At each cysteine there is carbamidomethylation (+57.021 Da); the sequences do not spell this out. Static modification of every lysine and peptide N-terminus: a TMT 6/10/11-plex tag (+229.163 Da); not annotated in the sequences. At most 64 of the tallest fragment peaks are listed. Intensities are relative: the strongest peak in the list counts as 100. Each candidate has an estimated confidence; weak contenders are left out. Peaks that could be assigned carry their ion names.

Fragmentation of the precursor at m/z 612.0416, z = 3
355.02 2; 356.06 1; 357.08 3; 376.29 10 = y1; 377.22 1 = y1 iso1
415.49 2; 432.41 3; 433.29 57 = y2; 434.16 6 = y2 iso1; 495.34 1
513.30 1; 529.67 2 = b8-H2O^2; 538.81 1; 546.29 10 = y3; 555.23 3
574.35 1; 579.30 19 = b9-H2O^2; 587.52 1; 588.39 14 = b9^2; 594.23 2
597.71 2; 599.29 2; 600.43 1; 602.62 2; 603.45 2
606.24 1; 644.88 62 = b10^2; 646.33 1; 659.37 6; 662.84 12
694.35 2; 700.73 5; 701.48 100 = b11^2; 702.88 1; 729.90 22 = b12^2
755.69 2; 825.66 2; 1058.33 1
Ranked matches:
#1 VGLDVFESVLLGK - 90%
Molecular formula: C80[13C]8H146N16[15N]2O23
Explained intensity: 83%
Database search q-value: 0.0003
Taxon: Mus musculus
Neutral mass: 1833.103 Da
Order not fixed by the main ion series: V1-V9

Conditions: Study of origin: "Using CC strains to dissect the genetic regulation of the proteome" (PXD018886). Material from Mus musculus was analysed. Experimental condition: material: liver; strain: Collaborative Cross inbred strains (mixed); mixed: 10 Collaborative Cross mice of both sexes plus pooled reference channel. The peptides result from digestion with trypsin. MS/MS on Orbitrap Fusion Lumos, fragmentation by CID. The fragment scans are low resolution (about ±0.5 m/z).